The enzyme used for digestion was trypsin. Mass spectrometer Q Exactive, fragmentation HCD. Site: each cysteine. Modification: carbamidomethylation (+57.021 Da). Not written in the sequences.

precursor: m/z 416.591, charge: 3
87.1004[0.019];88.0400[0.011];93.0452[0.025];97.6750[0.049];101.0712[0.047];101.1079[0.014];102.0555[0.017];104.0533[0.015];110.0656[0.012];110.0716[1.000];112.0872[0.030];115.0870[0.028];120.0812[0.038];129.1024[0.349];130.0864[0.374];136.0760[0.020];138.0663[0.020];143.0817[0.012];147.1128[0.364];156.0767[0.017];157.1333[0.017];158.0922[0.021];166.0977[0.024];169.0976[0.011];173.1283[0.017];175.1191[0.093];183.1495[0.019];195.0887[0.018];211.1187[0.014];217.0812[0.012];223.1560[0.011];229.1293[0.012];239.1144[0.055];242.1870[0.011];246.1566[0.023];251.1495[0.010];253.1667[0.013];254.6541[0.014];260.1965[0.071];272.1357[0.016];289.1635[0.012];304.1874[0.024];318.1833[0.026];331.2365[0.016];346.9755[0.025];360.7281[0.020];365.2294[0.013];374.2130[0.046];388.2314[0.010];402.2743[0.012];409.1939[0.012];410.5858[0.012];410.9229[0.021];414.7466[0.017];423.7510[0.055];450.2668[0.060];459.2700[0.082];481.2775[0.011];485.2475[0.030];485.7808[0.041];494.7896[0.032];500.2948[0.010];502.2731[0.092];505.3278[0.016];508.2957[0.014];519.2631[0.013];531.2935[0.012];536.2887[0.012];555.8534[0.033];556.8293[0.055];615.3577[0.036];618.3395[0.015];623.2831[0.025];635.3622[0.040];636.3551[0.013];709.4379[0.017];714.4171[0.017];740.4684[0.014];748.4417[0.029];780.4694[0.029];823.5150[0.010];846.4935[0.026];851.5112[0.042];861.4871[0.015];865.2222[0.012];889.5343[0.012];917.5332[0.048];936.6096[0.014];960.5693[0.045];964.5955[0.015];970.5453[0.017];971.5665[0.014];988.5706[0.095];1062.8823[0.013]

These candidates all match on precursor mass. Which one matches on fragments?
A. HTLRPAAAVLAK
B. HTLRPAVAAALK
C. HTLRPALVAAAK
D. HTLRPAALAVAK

B.

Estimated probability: 0.99
Fragment annotation:
101.1079 → Imm-K
110.0716 → Imm-H
112.0872 → Imm-R-NH3
115.0870 → int(AA-CO)
129.1024 → y1-H2O
130.0864 → y1-NH3
143.0817 → int(AA)
147.1128 → y1
169.0976 → int(PA)
211.1187 → a2
239.1144 → b2
242.1870 → y2-H2O
254.6541 → b4++
260.1965 → y2
331.2365 → y3
388.2314 → b7++
402.2743 → y4
410.5858 → precursor-H2O+++
414.7466 → b8-H2O++
423.7510 → b8++
450.2668 → b9-H2O++
459.2700 → b9++
481.2775 → int(PAVAAA)
485.7808 → b10-H2O++
494.7896 → b10++
505.3278 → y10++
508.2957 → b4
555.8534 → y11++
740.4684 → y8
846.4935 → b8
889.5343 → a9
917.5332 → b9
960.5693 → a10
988.5706 → b10